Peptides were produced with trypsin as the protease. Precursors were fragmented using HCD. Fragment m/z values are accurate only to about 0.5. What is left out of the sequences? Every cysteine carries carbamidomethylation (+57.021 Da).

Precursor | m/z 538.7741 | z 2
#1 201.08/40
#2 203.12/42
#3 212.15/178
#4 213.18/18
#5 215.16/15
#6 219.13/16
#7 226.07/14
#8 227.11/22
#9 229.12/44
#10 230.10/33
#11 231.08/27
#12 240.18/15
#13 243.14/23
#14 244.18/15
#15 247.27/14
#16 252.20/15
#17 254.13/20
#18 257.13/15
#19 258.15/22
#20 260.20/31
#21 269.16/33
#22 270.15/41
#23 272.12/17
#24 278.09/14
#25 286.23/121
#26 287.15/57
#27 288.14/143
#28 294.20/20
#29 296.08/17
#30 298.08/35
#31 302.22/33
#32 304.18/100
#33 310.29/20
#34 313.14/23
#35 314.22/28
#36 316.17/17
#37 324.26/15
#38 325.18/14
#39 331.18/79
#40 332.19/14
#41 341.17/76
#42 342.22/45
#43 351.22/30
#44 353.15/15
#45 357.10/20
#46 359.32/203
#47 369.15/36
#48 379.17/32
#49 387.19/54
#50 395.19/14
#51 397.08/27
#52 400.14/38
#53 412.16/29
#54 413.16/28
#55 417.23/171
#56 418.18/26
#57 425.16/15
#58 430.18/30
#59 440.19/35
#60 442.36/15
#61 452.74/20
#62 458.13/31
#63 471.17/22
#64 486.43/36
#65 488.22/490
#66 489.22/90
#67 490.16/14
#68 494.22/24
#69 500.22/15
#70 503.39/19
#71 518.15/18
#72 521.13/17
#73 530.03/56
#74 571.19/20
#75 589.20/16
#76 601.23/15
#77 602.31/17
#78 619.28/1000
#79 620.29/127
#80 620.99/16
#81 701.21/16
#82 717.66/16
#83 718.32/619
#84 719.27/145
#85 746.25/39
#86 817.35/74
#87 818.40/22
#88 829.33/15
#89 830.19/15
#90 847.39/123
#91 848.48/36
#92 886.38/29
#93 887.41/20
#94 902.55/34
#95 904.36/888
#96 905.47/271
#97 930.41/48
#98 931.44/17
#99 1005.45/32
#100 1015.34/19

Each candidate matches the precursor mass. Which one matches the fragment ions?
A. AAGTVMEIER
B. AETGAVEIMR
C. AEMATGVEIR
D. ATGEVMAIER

Best fit: D
How many b and y ions does each candidate match? 6 for A, 9 for B, 8 for C and 16 for D.

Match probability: 99%
Explained peaks:
304.18 → y2
417.23 → y3
488.22 → y4
619.28 → y5
718.32 → y6
847.39 → y7
904.36 → y8
452.74 → y8 2+
1005.45 → y9
230.10 → b3
458.13 → b5
400.14 → y3-NH3
471.17 → y4-NH3
886.38 → y8-H2O
212.15 → b3-H2O
341.17 → b4-H2O
440.19 → b5-H2O
571.19 → b6-H2O
331.18 → a4
430.18 → a5
418.18 → y3 M+1
489.22 → y4 M+1
620.29 → y5 M+1
719.27 → y6 M+1
848.48 → y7 M+1
905.47 → y8 M+1